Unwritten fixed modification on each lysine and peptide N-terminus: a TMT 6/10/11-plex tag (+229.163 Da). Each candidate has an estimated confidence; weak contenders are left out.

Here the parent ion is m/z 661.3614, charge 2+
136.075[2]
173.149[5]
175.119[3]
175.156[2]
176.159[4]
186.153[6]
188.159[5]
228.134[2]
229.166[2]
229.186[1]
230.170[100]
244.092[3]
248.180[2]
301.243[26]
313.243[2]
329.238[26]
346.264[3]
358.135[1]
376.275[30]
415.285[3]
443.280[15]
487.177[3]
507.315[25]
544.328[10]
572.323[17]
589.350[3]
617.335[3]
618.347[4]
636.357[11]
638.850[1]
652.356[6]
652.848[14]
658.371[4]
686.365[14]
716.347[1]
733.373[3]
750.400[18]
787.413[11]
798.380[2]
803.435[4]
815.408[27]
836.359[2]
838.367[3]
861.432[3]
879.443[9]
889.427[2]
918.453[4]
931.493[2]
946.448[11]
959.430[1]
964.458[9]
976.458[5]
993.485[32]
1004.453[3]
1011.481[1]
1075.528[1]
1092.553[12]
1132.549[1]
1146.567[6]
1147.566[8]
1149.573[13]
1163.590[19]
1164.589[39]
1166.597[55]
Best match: VNENEMK, 0.99
Theoretical neutral mass: 1320.7113 Da
Mass error: -2.3 ppm
Matched intensity: 66%
Bonds covered: 6 of 6
Protein's organism: Drosophila melanogaster
Order not shown by the fragments: none
Annotated peaks:
376.275 → y1
507.315 → y2
636.357 → y3
750.400 → y4
879.443 → y5
993.485 → y6
329.238 → b1
443.280 → b2
572.323 → b3
686.365 → b4
815.408 → b5
946.448 → b6
618.347 → y3-H2O
733.373 → y4-NH3
861.432 → y5-H2O
976.458 → y6-NH3
798.380 → b5-NH3
301.243 → a1
415.285 → a2
544.328 → a3
658.371 → a4
787.413 → a5
918.453 → a6
652.356 → parent-H2O 2+
652.848 → parent-NH3 2+
244.092 → internal-NE
358.135 → internal-NEN
487.177 → internal-NENE
230.170 → cleaved tag

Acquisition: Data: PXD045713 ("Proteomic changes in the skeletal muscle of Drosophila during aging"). Sampled organism(s): Drosophila melanogaster. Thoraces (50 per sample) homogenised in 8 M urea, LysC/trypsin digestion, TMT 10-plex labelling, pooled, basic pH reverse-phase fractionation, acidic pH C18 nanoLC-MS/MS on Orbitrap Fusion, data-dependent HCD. The sample: run type: fraction series; strain: w1118; material: thorax (skeletal muscle), male; mixed conditions: age 1 week and 8 weeks; fraction: 5. Digestion: trypsin. Spectra were acquired by HCD fragmentation; the instrument was Orbitrap Fusion.